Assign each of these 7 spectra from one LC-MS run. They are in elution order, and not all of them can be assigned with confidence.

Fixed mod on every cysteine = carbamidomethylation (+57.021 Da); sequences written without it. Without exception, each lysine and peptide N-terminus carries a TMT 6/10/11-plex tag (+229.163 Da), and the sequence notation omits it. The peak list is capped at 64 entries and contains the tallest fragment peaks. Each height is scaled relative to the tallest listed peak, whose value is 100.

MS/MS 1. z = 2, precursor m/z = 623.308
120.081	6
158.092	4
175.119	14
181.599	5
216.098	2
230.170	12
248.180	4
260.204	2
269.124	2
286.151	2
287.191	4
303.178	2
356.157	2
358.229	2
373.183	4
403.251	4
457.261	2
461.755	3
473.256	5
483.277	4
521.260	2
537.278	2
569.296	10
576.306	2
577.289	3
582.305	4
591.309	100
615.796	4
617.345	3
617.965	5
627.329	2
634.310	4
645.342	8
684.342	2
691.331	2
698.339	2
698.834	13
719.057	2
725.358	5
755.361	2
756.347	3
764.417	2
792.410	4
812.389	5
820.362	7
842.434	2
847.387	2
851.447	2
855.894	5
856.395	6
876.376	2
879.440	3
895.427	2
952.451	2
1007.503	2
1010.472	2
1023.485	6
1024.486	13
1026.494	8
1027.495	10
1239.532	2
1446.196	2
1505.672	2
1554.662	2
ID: GM(ox)SSTFSQR
Confidence in the match: 0.95
Formula: C48[13C]4H85N14[15N]O18S; Calculated mass: 1244.6022 Da; Order not fixed by the main ion series: S4-T5, F6-S7
Ions assigned:
120.081	6	Imm-F
158.092	4	y1-NH3
175.119	14	y1
181.599	5	?
216.098	2	?
230.170	12	tag ion
248.180	4	?
260.204	2	?
269.124	2	?
286.151	2	y2-NH3
287.191	4	b1
303.178	2	y2
356.157	2	?
358.229	2	?
373.183	4	y3-NH3
403.251	4	?
457.261	2	b3-CH4SO
461.755	3	?
473.256	5	?
483.277	4	?
521.260	2	b3
537.278	2	y4
569.296	10	?
576.306	2	?
577.289	3	?
582.305	4	?
591.309	100	parent-CH4SO++
615.796	4	?
617.345	3	?
617.965	5	?
627.329	2	?
634.310	4	?
645.342	8	b5-CH4SO
684.342	2	?
691.331	2	b5-H2O
698.339	2	?
698.834	13	?
719.057	2	?
725.358	5	y6
755.361	2	?
756.347	3	?
764.417	2	?
792.410	4	b6-CH4SO
812.389	5	y7
820.362	7	?
842.434	2	?
847.387	2	?
851.447	2	?
855.894	5	?
856.395	6	?
876.376	2	?
879.440	3	b7-CH4SO
895.427	2	y8-CH4SO
952.451	2	?
1007.503	2	b8-CH4SO
1010.472	2	?
1023.485	6	?
1024.486	13	?
1026.494	8	?
1027.495	10	?
1239.532	2	?
1446.196	2	?
1505.672	2	?
1554.662	2	?

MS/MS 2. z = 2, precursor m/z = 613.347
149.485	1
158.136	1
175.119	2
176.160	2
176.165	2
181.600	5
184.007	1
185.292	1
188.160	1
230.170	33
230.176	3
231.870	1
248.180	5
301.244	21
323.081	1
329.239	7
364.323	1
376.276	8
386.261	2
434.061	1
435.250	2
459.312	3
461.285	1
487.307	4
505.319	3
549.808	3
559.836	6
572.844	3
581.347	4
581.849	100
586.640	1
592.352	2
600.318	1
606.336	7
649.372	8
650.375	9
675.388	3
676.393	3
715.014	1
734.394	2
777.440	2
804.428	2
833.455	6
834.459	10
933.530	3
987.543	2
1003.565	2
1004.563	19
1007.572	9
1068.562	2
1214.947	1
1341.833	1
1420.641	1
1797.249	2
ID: VGTM(ox)SEK
Confidence in the match: 0.75
Also possible: another sequence or form (0.25)
Ions assigned:
149.485	1	?
158.136	1	?
175.119	2	?
176.160	2	?
176.165	2	?
181.600	5	?
184.007	1	?
185.292	1	?
188.160	1	?
230.170	33	tag ion
230.176	3	?
231.870	1	?
248.180	5	?
301.244	21	a1
323.081	1	?
329.239	7	b1
364.323	1	?
376.276	8	y1
386.261	2	b2
434.061	1	?
435.250	2	?
459.312	3	a3
461.285	1	?
487.307	4	b3
505.319	3	y2
549.808	3	?
559.836	6	?
572.844	3	?
581.347	4	parent-CH4SO++
581.849	100	?
586.640	1	?
592.352	2	y3
600.318	1	?
606.336	7	?
649.372	8	?
650.375	9	?
675.388	3	y4-CH4SO
676.393	3	?
715.014	1	?
734.394	2	?
777.440	2	?
804.428	2	?
833.455	6	y6-CH4SO
834.459	10	?
933.530	3	?
987.543	2	?
1003.565	2	?
1004.563	19	?
1007.572	9	?
1068.562	2	?
1214.947	1	?
1341.833	1	?
1420.641	1	?
1797.249	2	?

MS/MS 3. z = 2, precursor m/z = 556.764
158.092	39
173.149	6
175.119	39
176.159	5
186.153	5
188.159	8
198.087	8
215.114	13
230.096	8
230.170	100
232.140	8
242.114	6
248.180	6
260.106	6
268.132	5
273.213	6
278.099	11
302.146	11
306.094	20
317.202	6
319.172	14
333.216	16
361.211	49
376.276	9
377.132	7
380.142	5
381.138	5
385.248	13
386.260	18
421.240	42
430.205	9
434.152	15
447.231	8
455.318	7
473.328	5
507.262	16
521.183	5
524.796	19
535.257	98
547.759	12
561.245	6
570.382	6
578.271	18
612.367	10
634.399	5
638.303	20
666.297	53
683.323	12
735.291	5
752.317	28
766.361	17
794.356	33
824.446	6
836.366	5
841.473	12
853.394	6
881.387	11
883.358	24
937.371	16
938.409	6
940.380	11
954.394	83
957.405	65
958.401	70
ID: MCLCSGR
Confidence in the match: 0.45
Also possible: another sequence or form (0.55)
Ions assigned:
158.092	39	y1-NH3
173.149	6	?
175.119	39	y1
176.159	5	?
186.153	5	?
188.159	8	?
198.087	8	?
215.114	13	y2-NH3
230.096	8	?
230.170	100	tag ion
232.140	8	y2
242.114	6	?
248.180	6	?
260.106	6	?
268.132	5	?
273.213	6	?
278.099	11	?
302.146	11	y3-NH3
306.094	20	?
317.202	6	?
319.172	14	y3
333.216	16	a1
361.211	49	b1
376.276	9	?
377.132	7	?
380.142	5	?
381.138	5	?
385.248	13	?
386.260	18	?
421.240	42	?
430.205	9	?
434.152	15	internal CLC
447.231	8	?
455.318	7	?
473.328	5	?
507.262	16	?
521.183	5	internal CLCS
524.796	19	?
535.257	98	?
547.759	12	parent-H2O++
561.245	6	?
570.382	6	?
578.271	18	?
612.367	10	?
634.399	5	?
638.303	20	?
666.297	53	?
683.323	12	?
735.291	5	y6-NH3
752.317	28	y6
766.361	17	a4
794.356	33	b4
824.446	6	?
836.366	5	?
841.473	12	?
853.394	6	a5
881.387	11	b5
883.358	24	?
937.371	16	?
938.409	6	b6
940.380	11	?
954.394	83	?
957.405	65	?
958.401	70	?

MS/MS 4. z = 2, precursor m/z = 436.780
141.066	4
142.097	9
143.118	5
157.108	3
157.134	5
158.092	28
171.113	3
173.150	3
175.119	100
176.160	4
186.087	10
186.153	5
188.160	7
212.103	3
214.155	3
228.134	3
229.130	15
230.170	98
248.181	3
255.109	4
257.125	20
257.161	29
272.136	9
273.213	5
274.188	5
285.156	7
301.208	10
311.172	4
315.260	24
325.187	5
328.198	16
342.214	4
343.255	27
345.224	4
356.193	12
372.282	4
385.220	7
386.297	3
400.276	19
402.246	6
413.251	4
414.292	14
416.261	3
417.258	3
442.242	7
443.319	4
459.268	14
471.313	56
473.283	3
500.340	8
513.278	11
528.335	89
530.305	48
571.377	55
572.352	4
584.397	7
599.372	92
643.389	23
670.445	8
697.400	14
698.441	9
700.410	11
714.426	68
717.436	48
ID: IAGGAVR
Confidence in the match: 0.90
Formula: C35[13C]4H70N11[15N]O10; Calculated mass: 871.5442 Da; Order not fixed by the main ion series: none
Ions assigned:
141.066	4	?
142.097	9	?
143.118	5	internal AV-CO
157.108	3	y1-H2O
157.134	5	?
158.092	28	y1-NH3
171.113	3	internal AV
173.150	3	?
175.119	100	y1
176.160	4	?
186.087	10	internal AGG
186.153	5	?
188.160	7	?
212.103	3	?
214.155	3	?
228.134	3	internal GAV
229.130	15	?
230.170	98	tag ion
248.181	3	?
255.109	4	?
257.125	20	internal AGGA
257.161	29	y2-NH3
272.136	9	?
273.213	5	?
274.188	5	y2
285.156	7	internal GGAV
301.208	10	?
311.172	4	?
315.260	24	a1
325.187	5	?
328.198	16	y3-NH3
342.214	4	?
343.255	27	b1
345.224	4	y3
356.193	12	?
372.282	4	?
385.220	7	y4-NH3
386.297	3	a2
400.276	19	?
402.246	6	y4
413.251	4	?
414.292	14	b2
416.261	3	?
417.258	3	?
442.242	7	y5-NH3
443.319	4	a3
459.268	14	y5
471.313	56	b3
473.283	3	?
500.340	8	a4
513.278	11	y6-NH3
528.335	89	b4
530.305	48	y6
571.377	55	a5
572.352	4	?
584.397	7	?
599.372	92	b5
643.389	23	?
670.445	8	a6
697.400	14	?
698.441	9	b6
700.410	11	?
714.426	68	?
717.436	48	?

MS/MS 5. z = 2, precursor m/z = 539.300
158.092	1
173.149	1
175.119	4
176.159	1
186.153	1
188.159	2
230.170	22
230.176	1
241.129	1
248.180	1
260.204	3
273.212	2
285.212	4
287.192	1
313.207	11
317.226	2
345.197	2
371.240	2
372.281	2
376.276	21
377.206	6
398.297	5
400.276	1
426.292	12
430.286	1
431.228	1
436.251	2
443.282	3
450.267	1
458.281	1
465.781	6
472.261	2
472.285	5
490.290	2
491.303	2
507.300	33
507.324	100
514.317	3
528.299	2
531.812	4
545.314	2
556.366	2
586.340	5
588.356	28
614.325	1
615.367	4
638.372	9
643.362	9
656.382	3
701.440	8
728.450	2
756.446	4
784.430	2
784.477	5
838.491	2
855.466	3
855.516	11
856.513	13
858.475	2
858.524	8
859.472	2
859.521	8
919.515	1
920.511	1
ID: GLGGELM(ox)R
Confidence in the match: 0.85
Also possible: another sequence or form (0.15)
Formula: C42[13C]4H81N12[15N]O14S; Calculated mass: 1076.5851 Da; Order not fixed by the main ion series: none
Ions assigned:
158.092	1	y1-NH3
173.149	1	?
175.119	4	y1
176.159	1	?
186.153	1	?
188.159	2	?
230.170	22	tag ion
230.176	1	?
241.129	1	?
248.180	1	?
260.204	3	?
273.212	2	?
285.212	4	?
287.192	1	b1
313.207	11	?
317.226	2	?
345.197	2	?
371.240	2	y3-CH4SO
372.281	2	a2
376.276	21	?
377.206	6	?
398.297	5	?
400.276	1	b2
426.292	12	?
430.286	1	?
431.228	1	?
436.251	2	?
443.282	3	?
450.267	1	?
458.281	1	?
465.781	6	?
472.261	2	?
472.285	5	?
490.290	2	?
491.303	2	?
507.300	33	parent-CH4SO++
507.324	100	?
514.317	3	b4
528.299	2	?
531.812	4	?
545.314	2	?
556.366	2	?
586.340	5	?
588.356	28	?
614.325	1	y6-CH4SO
615.367	4	a5
638.372	9	?
643.362	9	b5
656.382	3	?
701.440	8	?
728.450	2	a6
756.446	4	b6
784.430	2	?
784.477	5	?
838.491	2	?
855.466	3	?
855.516	11	?
856.513	13	?
858.475	2	?
858.524	8	?
859.472	2	?
859.521	8	?
919.515	1	?
920.511	1	?

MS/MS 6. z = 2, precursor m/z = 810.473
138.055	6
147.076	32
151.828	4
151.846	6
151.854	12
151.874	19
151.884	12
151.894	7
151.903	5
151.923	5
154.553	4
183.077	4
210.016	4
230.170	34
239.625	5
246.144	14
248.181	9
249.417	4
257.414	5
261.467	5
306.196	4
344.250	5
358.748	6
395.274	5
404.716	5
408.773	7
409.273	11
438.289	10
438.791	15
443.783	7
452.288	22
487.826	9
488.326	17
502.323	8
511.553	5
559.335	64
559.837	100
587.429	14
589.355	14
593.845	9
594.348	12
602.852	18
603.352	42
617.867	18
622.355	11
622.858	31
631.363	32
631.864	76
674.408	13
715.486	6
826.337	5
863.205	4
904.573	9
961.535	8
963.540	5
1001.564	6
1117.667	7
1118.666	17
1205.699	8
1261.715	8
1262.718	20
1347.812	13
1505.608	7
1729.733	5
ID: KQTSVDSGIVQ
Confidence in the match: 0.90
Formula: C64[13C]8H124N16[15N]2O23; Calculated mass: 1618.9296 Da; Order not fixed by the main ion series: T3-D6
Ions assigned:
138.055	6	?
147.076	32	y1
151.828	4	?
151.846	6	?
151.854	12	?
151.874	19	?
151.884	12	?
151.894	7	?
151.903	5	?
151.923	5	?
154.553	4	?
183.077	4	?
210.016	4	?
230.170	34	tag ion
239.625	5	?
246.144	14	y2
248.181	9	?
249.417	4	?
257.414	5	?
261.467	5	?
306.196	4	?
344.250	5	?
358.748	6	?
395.274	5	?
404.716	5	?
408.773	7	?
409.273	11	?
438.289	10	?
438.791	15	?
443.783	7	?
452.288	22	?
487.826	9	?
488.326	17	?
502.323	8	?
511.553	5	?
559.335	64	b6++
559.837	100	?
587.429	14	b1
589.355	14	?
593.845	9	b7-H2O++
594.348	12	b7-H2O++ 13C
602.852	18	b7++
603.352	42	?
617.867	18	?
622.355	11	b8-H2O++
622.858	31	?
631.363	32	b8++
631.864	76	?
674.408	13	?
715.486	6	b2
826.337	5	?
863.205	4	?
904.573	9	?
961.535	8	?
963.540	5	?
1001.564	6	?
1117.667	7	b6
1118.666	17	?
1205.699	8	?
1261.715	8	b8
1262.718	20	?
1347.812	13	?
1505.608	7	?
1729.733	5	?

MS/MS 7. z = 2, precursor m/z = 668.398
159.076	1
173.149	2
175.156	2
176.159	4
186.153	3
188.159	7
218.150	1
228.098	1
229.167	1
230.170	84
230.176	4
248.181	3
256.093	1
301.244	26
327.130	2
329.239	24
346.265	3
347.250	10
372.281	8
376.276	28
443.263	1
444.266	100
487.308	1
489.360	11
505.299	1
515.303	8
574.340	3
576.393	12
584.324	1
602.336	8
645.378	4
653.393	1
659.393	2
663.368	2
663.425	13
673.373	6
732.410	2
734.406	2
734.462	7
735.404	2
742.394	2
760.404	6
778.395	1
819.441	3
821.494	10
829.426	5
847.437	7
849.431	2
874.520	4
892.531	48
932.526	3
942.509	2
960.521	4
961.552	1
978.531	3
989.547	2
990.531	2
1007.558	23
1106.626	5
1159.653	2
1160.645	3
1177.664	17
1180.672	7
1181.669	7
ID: SGDIASSLK
Confidence in the match: 0.85
Also possible: another sequence or form (0.15)
Formula: C52[13C]8H104N12[15N]2O19; Calculated mass: 1334.7811 Da; Order not fixed by the main ion series: S1-I4
Ions assigned:
159.076	1	?
173.149	2	?
175.156	2	?
176.159	4	?
186.153	3	?
188.159	7	?
218.150	1	?
228.098	1	?
229.167	1	?
230.170	84	tag ion
230.176	4	?
248.181	3	?
256.093	1	?
301.244	26	?
327.130	2	?
329.239	24	?
346.265	3	?
347.250	10	?
372.281	8	?
376.276	28	y1
443.263	1	?
444.266	100	?
487.308	1	?
489.360	11	y2
505.299	1	?
515.303	8	?
574.340	3	a4
576.393	12	y3
584.324	1	b4-H2O
602.336	8	b4
645.378	4	a5
653.393	1	?
659.393	2	parent-H2O++
663.368	2	?
663.425	13	y4
673.373	6	b5
732.410	2	a6
734.406	2	?
734.462	7	y5
735.404	2	?
742.394	2	b6-H2O
760.404	6	b6
778.395	1	?
819.441	3	a7
821.494	10	?
829.426	5	b7-H2O
847.437	7	b7
849.431	2	?
874.520	4	?
892.531	48	?
932.526	3	a8
942.509	2	b8-H2O
960.521	4	b8
961.552	1	?
978.531	3	?
989.547	2	?
990.531	2	?
1007.558	23	?
1106.626	5	?
1159.653	2	?
1160.645	3	?
1177.664	17	?
1180.672	7	?
1181.669	7	?

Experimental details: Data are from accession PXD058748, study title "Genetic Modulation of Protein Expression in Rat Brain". The sample comes from Rattus norvegicus. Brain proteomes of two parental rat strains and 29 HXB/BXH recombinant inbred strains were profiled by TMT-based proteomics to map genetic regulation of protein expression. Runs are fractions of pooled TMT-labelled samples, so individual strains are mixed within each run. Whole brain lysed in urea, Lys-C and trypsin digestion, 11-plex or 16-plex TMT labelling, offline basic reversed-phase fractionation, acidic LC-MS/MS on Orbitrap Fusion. Sample conditions: material: whole brain. Cleaved with trypsin. Acquired on Orbitrap Fusion with HCD.